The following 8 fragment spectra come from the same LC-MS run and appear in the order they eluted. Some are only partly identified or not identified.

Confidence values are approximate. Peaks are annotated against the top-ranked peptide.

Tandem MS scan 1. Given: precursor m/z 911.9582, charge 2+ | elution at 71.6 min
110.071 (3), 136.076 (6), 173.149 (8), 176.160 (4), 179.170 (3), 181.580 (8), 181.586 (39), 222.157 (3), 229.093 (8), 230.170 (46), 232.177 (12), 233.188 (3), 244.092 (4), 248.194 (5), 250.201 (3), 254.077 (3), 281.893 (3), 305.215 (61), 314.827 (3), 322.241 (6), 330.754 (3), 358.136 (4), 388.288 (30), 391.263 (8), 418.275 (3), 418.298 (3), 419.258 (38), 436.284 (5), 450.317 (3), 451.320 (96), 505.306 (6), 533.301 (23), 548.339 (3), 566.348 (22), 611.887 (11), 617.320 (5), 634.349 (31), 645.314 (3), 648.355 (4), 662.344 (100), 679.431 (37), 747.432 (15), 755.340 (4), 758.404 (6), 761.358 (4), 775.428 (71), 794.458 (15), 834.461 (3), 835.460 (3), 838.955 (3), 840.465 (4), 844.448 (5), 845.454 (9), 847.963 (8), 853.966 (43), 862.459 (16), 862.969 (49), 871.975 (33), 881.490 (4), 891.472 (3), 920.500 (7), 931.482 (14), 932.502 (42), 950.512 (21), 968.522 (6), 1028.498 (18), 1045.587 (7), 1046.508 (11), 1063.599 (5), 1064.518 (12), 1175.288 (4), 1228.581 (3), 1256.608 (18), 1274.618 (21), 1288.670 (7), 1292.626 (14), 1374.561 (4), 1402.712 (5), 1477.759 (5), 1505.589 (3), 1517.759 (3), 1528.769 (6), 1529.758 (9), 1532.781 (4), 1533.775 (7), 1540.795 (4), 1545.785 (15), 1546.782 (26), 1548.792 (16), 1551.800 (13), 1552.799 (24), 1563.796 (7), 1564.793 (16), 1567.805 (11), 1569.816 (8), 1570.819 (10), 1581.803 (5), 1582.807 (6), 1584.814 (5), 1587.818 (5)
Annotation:
451.32,y1 +K(tmtpro)
566.35,y2 +D
679.43,y3 +L
794.46,y4 +D
419.26,b1 +(tmtpro)-N
533.30,b2 +N
662.34,b3 +E
775.43,b4 +L
862.46,b5 +S
548.34,y2-H2O
950.51,y6-H3PO4
1063.60,y7-H3PO4
645.31,b3-NH3
758.40,b4-NH3
844.45,b5-H2O
931.48,b6-H3PO4
1046.51,b7-H3PO4
1274.62,b9-H3PO4
391.26,a1
505.31,a2
634.35,a3
747.43,a4
834.46,a5
862.97,parent-H3PO4 2+
244.09,internal NE
305.22,whole tag
Call: (tmtpro)-NNELSS(ph)DLDK(tmtpro) - 65%; or (tmtpro)-NNELS(ph)SDLDK(tmtpro) - 35%
Source protein: Histone chaperone ASF1, putative (PF3D7_1224500, Q8I5H2)
Species: Plasmodium falciparum

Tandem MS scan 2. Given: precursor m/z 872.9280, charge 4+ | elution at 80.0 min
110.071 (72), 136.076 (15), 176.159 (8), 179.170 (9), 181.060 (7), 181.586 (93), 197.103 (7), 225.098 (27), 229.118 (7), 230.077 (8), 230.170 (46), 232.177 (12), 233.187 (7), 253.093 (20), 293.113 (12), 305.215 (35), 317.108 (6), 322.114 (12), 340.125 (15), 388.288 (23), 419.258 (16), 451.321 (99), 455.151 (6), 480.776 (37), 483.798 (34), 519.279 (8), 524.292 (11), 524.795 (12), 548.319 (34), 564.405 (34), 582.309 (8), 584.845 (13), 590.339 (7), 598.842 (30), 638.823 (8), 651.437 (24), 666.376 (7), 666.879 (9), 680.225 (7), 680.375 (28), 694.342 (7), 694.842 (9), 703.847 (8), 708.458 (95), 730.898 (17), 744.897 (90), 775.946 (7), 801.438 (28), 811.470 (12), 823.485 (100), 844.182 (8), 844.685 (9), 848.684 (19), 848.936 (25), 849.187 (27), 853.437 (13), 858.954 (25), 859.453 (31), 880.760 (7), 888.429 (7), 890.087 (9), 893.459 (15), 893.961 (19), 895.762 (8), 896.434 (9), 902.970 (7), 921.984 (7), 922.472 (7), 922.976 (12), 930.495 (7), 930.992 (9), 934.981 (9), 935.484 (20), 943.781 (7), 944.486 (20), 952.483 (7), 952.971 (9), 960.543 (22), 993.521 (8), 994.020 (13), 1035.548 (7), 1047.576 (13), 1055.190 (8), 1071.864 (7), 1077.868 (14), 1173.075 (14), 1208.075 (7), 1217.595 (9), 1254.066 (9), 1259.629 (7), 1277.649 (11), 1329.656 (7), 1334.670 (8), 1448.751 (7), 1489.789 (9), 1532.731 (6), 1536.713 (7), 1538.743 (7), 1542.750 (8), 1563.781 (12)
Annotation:
451.32,y1 +K(tmtpro)
564.41,y2 +L
651.44,y3 +S
708.46,y4 +G
823.49,y5 +D
960.54,y6 +H
480.78,y6 2+
1047.58,y7 +S
524.29,y7 2+
638.82,y9 2+ +ND
419.26,b1 +(tmtpro)-N
483.80,b3 2+ +K(tmtpro)D
548.32,b4 2+ +E
598.84,b5 2+ +T
680.38,b6 2+ +Y
744.90,b7 2+ +E
801.44,b8 2+ +I
858.95,b9 2+ +D
1259.63,y9-NH3
694.34,y10-H2O 2+
893.46,b10-H3PO4 2+
993.52,b12-H3PO4 2+
197.10,internal SH-CO
225.10,internal SH
229.12,internal ID
230.08,internal ND
253.09,internal HD
293.11,internal YE
317.11,internal NDS
322.11,internal DSH-H2O
340.13,internal DSH
455.15,internal DSHD
110.07,imm H
136.08,imm Y
305.22,whole tag
524.80,y7 2+ 13C
694.84,y10-H2O 2+ 13C
859.45,b9 2+ 13C
893.96,b10-H3PO4 2+ 13C
994.02,b12-H3PO4 2+ 13C
Call: (tmtpro)-NK(tmtpro)DETYEIDS(ph)TVENDSHDGSLK(tmtpro) - 85%; or (tmtpro)-NK(tmtpro)DETYEIDST(ph)VENDSHDGSLK(tmtpro) - 10%
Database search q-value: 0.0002
Source protein: Pre-mRNA-processing-splicing factor 8, putative (PF3D7_0405400, Q8I1X5)
Species: Plasmodium falciparum
Order not fixed by the main ion series: K2-D3, S10-E13, N14-D15

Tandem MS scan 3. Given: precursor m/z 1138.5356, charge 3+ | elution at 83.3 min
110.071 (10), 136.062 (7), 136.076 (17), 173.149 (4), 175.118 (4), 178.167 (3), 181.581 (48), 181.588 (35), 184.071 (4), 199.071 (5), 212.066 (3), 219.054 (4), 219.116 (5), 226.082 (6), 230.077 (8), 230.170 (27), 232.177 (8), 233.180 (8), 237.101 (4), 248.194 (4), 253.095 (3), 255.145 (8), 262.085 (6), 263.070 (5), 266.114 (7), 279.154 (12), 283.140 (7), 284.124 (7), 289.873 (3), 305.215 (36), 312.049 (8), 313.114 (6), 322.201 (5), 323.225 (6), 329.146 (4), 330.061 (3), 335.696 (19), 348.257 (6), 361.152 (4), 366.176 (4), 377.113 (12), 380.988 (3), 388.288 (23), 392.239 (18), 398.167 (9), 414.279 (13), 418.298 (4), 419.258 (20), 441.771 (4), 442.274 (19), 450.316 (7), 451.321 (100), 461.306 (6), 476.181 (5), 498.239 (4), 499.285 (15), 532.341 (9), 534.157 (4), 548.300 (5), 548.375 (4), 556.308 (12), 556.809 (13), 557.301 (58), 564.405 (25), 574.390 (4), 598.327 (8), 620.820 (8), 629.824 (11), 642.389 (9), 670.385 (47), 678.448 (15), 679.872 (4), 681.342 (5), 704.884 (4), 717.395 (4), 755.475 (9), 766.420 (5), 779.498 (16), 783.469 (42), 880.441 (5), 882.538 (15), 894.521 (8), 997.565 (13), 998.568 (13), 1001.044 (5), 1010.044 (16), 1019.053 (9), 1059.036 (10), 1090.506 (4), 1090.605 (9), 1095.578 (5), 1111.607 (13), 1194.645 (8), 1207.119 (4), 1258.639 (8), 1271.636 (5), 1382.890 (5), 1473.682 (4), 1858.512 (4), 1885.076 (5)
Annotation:
451.32,y1 +K(tmtpro)
564.41,y2 +I
678.45,y3 +N
779.50,y4 +T
894.52,y5 +D
442.27,b1 +(tmtpro)-H
557.30,b2 +D
279.15,b2 2+
670.39,b3 +I
335.70,b3 2+
783.47,b4 +I
392.24,b4 2+
882.54,b5 +V
441.77,b5 2+
997.57,b6 +D
499.29,b6 2+
1111.61,b7 +N
556.31,b7 2+
1258.64,b8 +M(ox)
629.82,b8 2+
1194.65,b8-CH4SO
620.82,b8-H2O 2+
414.28,a1
642.39,a3
755.48,a4
230.08,internal DN
262.09,internal NM(ox)
263.07,internal DM(ox)
329.15,internal VDN
361.15,internal NM(ox)V
377.11,internal DNM(ox)
476.18,internal VDNM(ox)
110.07,imm H
136.08,imm Y
305.22,whole tag
556.81,b7 2+ 13C
998.57,b6 13C
Call: (tmtpro)-HDIIVDNM(ox)VNS(ph)VDYQNDM(ox)DTNIK(tmtpro) - 65%; or (tmtpro)-HDIIVDNM(ox)VNSVDY(ph)QNDM(ox)DTNIK(tmtpro) - 30%
Source protein: Uncharacterized protein (PF3D7_0308300, O77324)
Species: Plasmodium falciparum

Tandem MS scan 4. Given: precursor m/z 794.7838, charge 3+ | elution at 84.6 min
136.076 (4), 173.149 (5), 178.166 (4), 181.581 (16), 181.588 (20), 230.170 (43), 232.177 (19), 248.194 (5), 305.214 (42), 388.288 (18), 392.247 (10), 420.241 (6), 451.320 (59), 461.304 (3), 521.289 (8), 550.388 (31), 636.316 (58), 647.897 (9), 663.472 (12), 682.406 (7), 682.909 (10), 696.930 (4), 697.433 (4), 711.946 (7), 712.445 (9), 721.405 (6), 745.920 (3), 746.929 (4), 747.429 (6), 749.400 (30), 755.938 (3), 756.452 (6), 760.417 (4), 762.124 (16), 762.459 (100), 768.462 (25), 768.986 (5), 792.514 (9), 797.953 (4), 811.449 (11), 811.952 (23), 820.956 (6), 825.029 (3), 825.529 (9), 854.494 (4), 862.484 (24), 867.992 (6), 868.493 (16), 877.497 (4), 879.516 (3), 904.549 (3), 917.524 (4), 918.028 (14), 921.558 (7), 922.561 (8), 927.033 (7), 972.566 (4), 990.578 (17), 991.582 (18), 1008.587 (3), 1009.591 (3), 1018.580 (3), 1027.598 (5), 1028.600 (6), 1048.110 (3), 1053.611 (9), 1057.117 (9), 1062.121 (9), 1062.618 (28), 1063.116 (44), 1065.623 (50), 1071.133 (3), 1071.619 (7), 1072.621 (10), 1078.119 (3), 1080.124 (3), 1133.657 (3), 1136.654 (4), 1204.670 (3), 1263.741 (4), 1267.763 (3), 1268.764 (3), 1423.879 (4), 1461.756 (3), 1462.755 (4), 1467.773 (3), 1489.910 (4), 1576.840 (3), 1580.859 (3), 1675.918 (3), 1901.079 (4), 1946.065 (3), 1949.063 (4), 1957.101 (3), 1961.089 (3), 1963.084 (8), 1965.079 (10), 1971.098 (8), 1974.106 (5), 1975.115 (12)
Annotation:
451.32,y1 +K(tmtpro)
550.39,y2 +V
663.47,y3 +I
792.51,y4 +E
921.56,y5 +E
392.25,b1 +(tmtpro)-S
521.29,b2 +E
636.32,b3 +D
749.40,b4 +I
862.48,b5 +I
647.90,b6 2+ +K(tmtpro)
990.58,y6-H3PO4
711.95,y7-H3PO4 2+
825.03,y9-H3PO4 2+
682.41,b7-H3PO4 2+
746.93,b8-H3PO4 2+
811.45,b9-H3PO4 2+
867.99,b10-H3PO4 2+
917.52,b11-H3PO4 2+
721.41,a4
762.12,parent-H3PO4 3+
305.21,whole tag
682.91,b7-H3PO4 2+ 13C
712.45,y7-H3PO4 2+ 13C
747.43,b8-H3PO4 2+ 13C
922.56,y5 13C
991.58,y6-H3PO4 13C
Call: (tmtpro)-SEDIIK(tmtpro)S(ph)EEIVK(tmtpro) - 99%
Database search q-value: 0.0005
Source protein: Kelch domain-containing protein, putative (PF3D7_1125700, Q8IIA7)
Species: Plasmodium falciparum
Order not fixed by the main ion series: none

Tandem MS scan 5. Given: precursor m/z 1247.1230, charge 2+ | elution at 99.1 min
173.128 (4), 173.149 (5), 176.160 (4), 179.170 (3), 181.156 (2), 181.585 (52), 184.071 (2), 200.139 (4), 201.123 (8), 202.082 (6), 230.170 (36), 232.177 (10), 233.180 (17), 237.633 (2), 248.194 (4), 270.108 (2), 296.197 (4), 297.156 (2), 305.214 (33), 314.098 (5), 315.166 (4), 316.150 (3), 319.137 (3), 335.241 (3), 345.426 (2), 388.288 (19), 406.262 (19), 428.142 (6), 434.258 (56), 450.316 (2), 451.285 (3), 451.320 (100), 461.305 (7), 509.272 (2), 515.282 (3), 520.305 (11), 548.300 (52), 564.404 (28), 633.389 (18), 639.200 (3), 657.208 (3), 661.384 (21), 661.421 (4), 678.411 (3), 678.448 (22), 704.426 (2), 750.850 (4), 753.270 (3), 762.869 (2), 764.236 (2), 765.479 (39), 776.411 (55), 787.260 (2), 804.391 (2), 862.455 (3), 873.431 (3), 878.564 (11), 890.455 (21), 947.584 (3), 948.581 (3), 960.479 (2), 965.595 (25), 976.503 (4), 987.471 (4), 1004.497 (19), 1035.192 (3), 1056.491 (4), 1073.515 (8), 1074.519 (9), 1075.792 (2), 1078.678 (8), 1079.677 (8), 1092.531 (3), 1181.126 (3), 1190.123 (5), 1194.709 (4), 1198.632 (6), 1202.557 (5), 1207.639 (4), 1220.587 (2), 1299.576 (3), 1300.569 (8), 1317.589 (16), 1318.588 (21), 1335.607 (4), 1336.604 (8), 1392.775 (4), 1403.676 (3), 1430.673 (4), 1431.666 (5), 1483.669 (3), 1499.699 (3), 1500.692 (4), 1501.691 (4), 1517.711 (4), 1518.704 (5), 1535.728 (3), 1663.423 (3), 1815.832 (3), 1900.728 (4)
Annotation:
451.32,y1 +K(tmtpro)
564.40,y2 +I
678.45,y3 +N
765.48,y4 +S
878.56,y5 +L
965.60,y6 +S
1078.68,y7 +I
434.26,b1 +(tmtpro)-E
548.30,b2 +N
661.38,b3 +L
776.41,b4 +D
890.46,b5 +N
1004.50,b6 +N
661.42,y3-NH3
947.58,y6-H2O
873.43,b5-NH3
987.47,b6-NH3
1073.52,b7-H3PO4
1202.56,b8-H3PO4
1317.59,b9-H3PO4
1430.67,b10-H3PO4
1517.71,b11-H3PO4
406.26,a1
520.31,a2
633.39,a3
862.46,a5
976.50,a6
173.13,internal IS-CO
184.07,internal SN-H2O
201.12,internal IS
202.08,internal SN
297.16,internal LSN-H2O
315.17,internal LSN
316.15,internal DIS
305.21,whole tag
948.58,y6-H2O 13C
1074.52,b7-H3PO4 13C
1079.68,y7 13C
1318.59,b9-H3PO4 13C
1431.67,b10-H3PO4 13C
1518.70,b11-H3PO4 13C
Call: (tmtpro)-ENLDNNS(ph)EDISLSNIK(tmtpro) - 99%
Source protein: SWIB/MDM2 domain-containing protein (PF3D7_0611400, C6KSV9)
Species: Plasmodium falciparum
Order not fixed by the main ion series: S7-D9

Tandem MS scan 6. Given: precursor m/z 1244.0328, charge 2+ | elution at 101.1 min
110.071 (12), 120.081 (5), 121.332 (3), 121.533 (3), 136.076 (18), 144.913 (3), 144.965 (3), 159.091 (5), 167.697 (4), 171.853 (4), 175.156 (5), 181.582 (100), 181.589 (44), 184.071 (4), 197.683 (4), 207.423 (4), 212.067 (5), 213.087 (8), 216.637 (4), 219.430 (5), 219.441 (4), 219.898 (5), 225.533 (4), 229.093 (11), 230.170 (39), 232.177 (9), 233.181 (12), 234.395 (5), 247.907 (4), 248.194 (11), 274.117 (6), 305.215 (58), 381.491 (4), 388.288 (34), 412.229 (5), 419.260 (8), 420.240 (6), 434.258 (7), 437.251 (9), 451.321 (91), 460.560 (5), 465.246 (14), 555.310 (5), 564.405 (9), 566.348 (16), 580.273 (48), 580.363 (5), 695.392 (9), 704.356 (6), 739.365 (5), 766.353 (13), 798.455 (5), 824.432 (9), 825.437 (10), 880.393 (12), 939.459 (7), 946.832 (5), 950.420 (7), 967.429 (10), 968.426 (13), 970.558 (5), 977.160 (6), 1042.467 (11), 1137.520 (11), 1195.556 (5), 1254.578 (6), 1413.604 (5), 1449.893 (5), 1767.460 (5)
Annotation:
451.32,y1 +K(tmtpro)
566.35,y2 +D
695.39,y3 +E
824.43,y4 +E
939.46,y5 +D
465.25,b1 +(tmtpro)-C(cam)
580.27,b2 +D
766.35,b3 +W
880.39,b4 +N
967.43,b5 +S
1137.52,y7-H3PO4
437.25,a1
159.09,imm W
305.22,whole tag
Call: (tmtpro)-C(cam)DWNSWVDT(ph)DEEDK(tmtpro) - 95%
Source protein: HSP90 co-chaperone p23 (PF3D7_1453700, Q8IKU1)
Species: Plasmodium falciparum
Order not fixed by the main ion series: W6-T9

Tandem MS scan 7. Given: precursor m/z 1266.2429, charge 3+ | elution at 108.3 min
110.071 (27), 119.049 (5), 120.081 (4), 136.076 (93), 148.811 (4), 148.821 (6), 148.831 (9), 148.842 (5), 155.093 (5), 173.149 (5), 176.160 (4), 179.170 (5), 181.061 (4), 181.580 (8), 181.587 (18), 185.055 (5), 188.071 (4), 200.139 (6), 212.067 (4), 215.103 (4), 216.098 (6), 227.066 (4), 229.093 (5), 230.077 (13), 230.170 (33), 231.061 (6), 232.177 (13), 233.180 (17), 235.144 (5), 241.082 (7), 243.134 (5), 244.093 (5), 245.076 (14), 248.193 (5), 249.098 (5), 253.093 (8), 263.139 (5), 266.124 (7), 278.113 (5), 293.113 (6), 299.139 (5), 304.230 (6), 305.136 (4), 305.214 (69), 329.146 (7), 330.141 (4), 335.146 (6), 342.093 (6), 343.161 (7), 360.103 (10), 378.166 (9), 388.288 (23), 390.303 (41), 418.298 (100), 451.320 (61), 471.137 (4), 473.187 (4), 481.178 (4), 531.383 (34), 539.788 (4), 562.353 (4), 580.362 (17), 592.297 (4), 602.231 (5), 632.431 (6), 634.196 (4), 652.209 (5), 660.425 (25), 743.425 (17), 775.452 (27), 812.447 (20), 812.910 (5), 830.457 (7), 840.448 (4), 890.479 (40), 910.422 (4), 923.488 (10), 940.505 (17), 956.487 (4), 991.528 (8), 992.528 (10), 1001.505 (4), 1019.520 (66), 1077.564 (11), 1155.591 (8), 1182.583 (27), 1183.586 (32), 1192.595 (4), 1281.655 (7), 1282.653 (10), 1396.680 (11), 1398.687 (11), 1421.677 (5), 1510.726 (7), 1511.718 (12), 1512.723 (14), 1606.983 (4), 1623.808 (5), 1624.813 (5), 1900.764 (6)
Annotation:
451.32,y1 +K(tmtpro)
580.36,y2 +E
743.43,y3 +Y
910.42,y4 +S(ph)
418.30,b1 +(tmtpro)-I
531.38,b2 +L
660.43,b3 +E
775.45,b4 +D
890.48,b5 +D
1019.52,b6 +E
1182.58,b7 +Y
1281.66,b8 +V
1396.68,b9 +D
1510.73,b10 +N
1623.81,b11 +I
562.35,y2-H2O
812.45,y4-H3PO4
940.51,y5-H3PO4
1077.56,y6-H3PO4
1192.60,y7-H3PO4
1001.51,b6-H2O
390.30,a1
632.43,a3
991.53,a6
215.10,internal VD
216.10,internal NT
227.07,internal ED-H2O
229.09,internal NN
230.08,internal DN
231.06,internal DD
235.14,internal YV-CO
243.13,internal LE
245.08,internal ED
253.09,internal DH
263.14,internal YV
266.12,internal HQ
278.11,internal YN
293.11,internal EY
329.15,internal VDN
330.14,internal NNT
342.09,internal EDD-H2O
343.16,internal DNI
360.10,internal EDD
378.17,internal YVD
473.19,internal LEDD
481.18,internal NNDH
110.07,imm H
136.08,imm Y
305.21,whole tag
1183.59,b7 13C
1282.65,b8 13C
1511.72,b10 13C
1512.72,b10 13C2
1624.81,b11 13C
Call: (tmtpro)-ILEDDEYVDNIYYNNTNNDHQS(ph)YEK(tmtpro) - 99%
Source protein: Uncharacterized protein (PF3D7_0407700, Q9U0K9)
Species: Plasmodium falciparum
Order not fixed by the main ion series: Y12-Q21

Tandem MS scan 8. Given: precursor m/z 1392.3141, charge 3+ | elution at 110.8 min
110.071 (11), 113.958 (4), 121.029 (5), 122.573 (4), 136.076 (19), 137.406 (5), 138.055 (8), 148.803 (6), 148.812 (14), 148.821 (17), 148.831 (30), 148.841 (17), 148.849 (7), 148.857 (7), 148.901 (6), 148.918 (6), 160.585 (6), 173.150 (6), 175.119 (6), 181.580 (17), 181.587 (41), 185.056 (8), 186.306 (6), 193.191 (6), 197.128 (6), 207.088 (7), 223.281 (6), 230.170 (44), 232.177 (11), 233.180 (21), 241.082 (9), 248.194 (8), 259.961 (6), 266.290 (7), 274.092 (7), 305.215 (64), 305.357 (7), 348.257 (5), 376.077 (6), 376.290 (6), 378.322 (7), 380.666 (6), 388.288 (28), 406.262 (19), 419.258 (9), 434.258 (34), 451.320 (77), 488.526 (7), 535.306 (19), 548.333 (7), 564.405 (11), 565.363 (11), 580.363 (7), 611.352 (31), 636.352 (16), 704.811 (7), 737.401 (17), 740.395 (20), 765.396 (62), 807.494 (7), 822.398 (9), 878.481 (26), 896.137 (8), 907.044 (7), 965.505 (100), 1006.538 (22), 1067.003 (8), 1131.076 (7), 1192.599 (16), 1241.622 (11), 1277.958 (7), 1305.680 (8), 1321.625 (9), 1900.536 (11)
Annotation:
451.32,y1 +K(tmtpro)
611.35,y2 +C(cam)
740.40,y3 +E
965.51,y5 +PQ
1241.62,y7 +FE
434.26,b1 +(tmtpro)-E
535.31,b2 +T
636.35,b3 +T
765.40,b4 +E
878.48,b5 +I
1006.54,b6 +Q
1192.60,b8 +GE
1305.68,b9 +I
406.26,a1
737.40,a4
305.22,whole tag
Call: (tmtpro)-ETTEIQGEIM(ox)GETK(tmtpro)S(ph)S(ph)IEADFEPQEC(cam)K(tmtpro) - 50%; or (tmtpro)-ETTEIQGEIM(ox)GET(ph)K(tmtpro)SS(ph)IEADFEPQEC(cam)K(tmtpro) - 25%; or (tmtpro)-ETTEIQGEIM(ox)GET(ph)K(tmtpro)S(ph)SIEADFEPQEC(cam)K(tmtpro) - 20%
Source protein: Coronin (PF3D7_1251200, Q8I4S2)
Species: Plasmodium falciparum

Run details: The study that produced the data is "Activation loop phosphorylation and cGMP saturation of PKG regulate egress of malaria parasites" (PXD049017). Material from Plasmodium falciparum 3D7 was analysed. The sample: strain: 3D7; material: schizonts; treatment: compound 2 for 2 h then washout for 15 min; extract: phosphopeptides (SMOAC TiO2 and Fe-NTA), high pH reversed-phase fraction; tmt mix: PKG-GFP control, pkg T695A and pkg T695E lines (rapamycin treated), 3 biological x 2 technical replicates; fraction: 4. The peptides result from digestion with trypsin. Acquisition: HCD on Orbitrap Eclipse.